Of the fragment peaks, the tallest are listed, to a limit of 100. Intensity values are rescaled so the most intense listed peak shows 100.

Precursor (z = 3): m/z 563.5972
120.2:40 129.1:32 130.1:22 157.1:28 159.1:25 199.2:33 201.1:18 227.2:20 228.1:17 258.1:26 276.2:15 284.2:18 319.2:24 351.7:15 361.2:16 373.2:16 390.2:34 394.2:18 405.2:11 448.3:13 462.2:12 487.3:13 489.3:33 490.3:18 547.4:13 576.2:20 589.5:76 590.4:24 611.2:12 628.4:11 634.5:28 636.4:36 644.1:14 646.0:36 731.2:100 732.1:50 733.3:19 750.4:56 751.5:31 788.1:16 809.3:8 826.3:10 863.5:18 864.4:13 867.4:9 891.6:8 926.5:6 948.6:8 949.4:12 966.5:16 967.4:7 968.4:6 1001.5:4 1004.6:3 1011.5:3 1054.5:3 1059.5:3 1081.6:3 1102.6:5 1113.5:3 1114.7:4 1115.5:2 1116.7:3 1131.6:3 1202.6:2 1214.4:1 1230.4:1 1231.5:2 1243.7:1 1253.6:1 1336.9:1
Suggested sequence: NGFEQFCINFVNEK
Chance of being right: 99%
Modifications: none; Elemental formula: C76H109N19O23S; Precursor mass error: +2.0 ppm; Intensity explained: 39%; Cleavages seen: 11 of 13; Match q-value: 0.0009; Stretches of unproven order: G2-F3, E13-K14
Peaks accounted for: 276.2 y2; 390.2 y3; 489.3 y4; 636.4 y5; 750.4 y6; 863.5 y7; 966.5 y8; 1113.5 y9; 788.1 y13^2; 319.2 b3; 448.3 b4; 576.2 b5; 826.3 b7; 129.1 y1-H2O; 258.1 y2-H2O; 373.2 y3-NH3; 948.6 y8-H2O; 949.4 y8-NH3; 809.3 b7-NH3; 120.2 imm(F); 751.5 y6+i; 967.4 y8+i

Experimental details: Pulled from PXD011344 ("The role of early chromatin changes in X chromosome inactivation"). Taxonomy: Mus musculus. Sample details: strain: TX1072 female embryonic stem cell line or derived clone; material: embryonic stem cell nuclear extract; extract: anti-FLAG immunoprecipitation, on-bead digest. Proteins were digested with trypsin. Mass spectrometer: Orbitrap Fusion. Fragmentation method: HCD. Fragment masses are of low resolution, good to about 0.5 m/z.